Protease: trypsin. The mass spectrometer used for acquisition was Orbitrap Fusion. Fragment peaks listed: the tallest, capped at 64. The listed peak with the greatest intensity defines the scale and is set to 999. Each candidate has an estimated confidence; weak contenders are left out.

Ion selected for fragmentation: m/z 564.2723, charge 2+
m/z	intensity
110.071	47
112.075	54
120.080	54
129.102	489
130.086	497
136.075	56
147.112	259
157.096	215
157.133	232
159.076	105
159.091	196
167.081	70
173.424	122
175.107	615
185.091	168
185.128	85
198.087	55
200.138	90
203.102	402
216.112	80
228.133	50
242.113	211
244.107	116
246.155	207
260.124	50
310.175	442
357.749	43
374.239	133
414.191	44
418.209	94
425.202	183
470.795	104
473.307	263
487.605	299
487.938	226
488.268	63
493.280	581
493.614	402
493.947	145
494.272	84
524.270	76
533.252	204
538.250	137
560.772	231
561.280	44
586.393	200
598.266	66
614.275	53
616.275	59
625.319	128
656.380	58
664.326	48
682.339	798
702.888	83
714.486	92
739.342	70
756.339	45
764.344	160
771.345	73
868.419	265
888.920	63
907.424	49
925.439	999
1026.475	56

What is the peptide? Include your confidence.
TTGWGTVDYK - 0.99

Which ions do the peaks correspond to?
y1 +K: 147.112
y2 +Y: 310.175
y3 +D: 425.202
y4 +V: 524.270
y5 +T: 625.319
y6 +G: 682.339
y7 +W: 868.419
y8 +G: 925.439
b2 +TT: 203.102
b3 +G: 260.124
y1-H2O: 129.102
y1-NH3: 130.086
y6-H2O: 664.326
y8-H2O: 907.424
b2-H2O: 185.091
b3-H2O: 242.113
a2: 175.107
int TG: 159.076
int GW-CO: 216.112
int GW: 244.107
Imm-Y: 136.075
Imm-W: 159.091

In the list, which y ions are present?
y1, y2, y3, y4, y5, y6, y7 and y8.